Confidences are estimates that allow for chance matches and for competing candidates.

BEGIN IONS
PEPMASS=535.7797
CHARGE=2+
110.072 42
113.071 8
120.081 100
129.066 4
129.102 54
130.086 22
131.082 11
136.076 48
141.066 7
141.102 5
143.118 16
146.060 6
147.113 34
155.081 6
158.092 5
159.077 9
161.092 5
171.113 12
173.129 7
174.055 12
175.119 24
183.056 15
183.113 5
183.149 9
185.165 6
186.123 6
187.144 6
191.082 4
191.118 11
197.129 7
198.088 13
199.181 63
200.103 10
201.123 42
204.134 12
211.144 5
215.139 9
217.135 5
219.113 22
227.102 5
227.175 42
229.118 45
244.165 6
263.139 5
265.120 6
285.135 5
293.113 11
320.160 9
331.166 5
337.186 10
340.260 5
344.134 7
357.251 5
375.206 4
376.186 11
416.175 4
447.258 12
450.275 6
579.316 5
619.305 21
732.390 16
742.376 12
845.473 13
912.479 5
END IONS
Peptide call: GTGLYELW[Trp->Kynurenin]K (prob. 90%)
Mods: oxidation to kynurenine on W8
Elemental formula: C50H75N11O15
Theoretical neutral mass: 1069.5444 Da
Matched intensity: 25%
Cleavages seen: 6 of 8
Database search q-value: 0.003
Stretches of unproven order: G1-T2, G3-L4
Assigned peaks:
y1: 147.113
y2: 337.186
y3: 450.275
y4: 579.316
y5: 742.376
y7: 912.479
b2: 159.077
y1-H2O: 129.102
y1-NH3: 130.086
y2-NH3: 320.160
b2-H2O: 141.066
b3-H2O: 198.088
a2: 131.082
imm(Y): 136.076

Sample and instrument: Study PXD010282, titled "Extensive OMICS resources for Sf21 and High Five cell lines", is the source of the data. The study's record names Spodoptera frugiperda and Trichoplusia ni. Recorded for this sample: strain: Sf21; material: cells; extract: tryptic peptides, high pH reversed-phase prefractionated; method: MaxQuant Andromeda peak list, HCD FTMS. Protein digestion was performed with trypsin. Multiply charged fragments may be listed at their singly charged m/z, since the data were charge-deconvoluted.